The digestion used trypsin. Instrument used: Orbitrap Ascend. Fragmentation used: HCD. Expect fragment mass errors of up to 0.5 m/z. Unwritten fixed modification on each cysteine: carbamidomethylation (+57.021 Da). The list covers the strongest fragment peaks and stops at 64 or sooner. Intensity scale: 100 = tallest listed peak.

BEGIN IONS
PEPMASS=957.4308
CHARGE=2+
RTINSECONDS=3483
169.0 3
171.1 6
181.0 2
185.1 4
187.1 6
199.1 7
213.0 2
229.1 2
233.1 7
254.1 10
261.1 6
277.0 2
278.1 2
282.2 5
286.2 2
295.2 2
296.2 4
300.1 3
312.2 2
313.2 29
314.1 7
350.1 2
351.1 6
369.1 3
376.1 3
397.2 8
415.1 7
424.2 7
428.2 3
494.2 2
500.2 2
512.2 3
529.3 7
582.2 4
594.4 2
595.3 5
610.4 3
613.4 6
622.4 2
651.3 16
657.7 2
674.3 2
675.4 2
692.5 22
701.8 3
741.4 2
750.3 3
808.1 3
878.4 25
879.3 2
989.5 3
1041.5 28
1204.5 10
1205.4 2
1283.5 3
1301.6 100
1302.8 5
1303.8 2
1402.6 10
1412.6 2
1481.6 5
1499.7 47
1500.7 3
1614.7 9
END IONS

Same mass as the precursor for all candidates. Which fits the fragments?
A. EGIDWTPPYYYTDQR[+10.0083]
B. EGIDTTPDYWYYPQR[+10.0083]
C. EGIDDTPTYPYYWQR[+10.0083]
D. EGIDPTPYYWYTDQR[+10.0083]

Pick D, EGIDPTPYYWYTDQR[+10.0083].

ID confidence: 99%
Matched peaks: y1 +R[+10.0083] = 185.1 | y2 +Q = 313.2 | y3 +D = 428.2 | y4 +T = 529.3 | y6 +WY = 878.4 | y7 +Y = 1041.5 | y8 +Y = 1204.5 | y9 +P = 1301.6 | y9++ = 651.3 | y10 +T = 1402.6 | y10++ = 701.8 | y11 +P = 1499.7 | y11++ = 750.3 | y12 +D = 1614.7 | b2 +EG = 187.1 | b3 +I = 300.1 | b4 +D = 415.1 | b6 +PT = 613.4 | y2-H2O = 295.2 | y2-NH3 = 296.2 | y5-H2O = 674.3 | y9-H2O = 1283.5 | y11-H2O = 1481.6 | y11-H2O++ = 741.4 | b2-H2O = 169.0 | b3-H2O = 282.2 | b4-H2O = 397.2 | b5-H2O = 494.2 | b6-H2O = 595.3 | y6 isotope = 879.3 | y8 isotope = 1205.4 | y9 isotope = 1302.8 | y11 isotope = 1500.7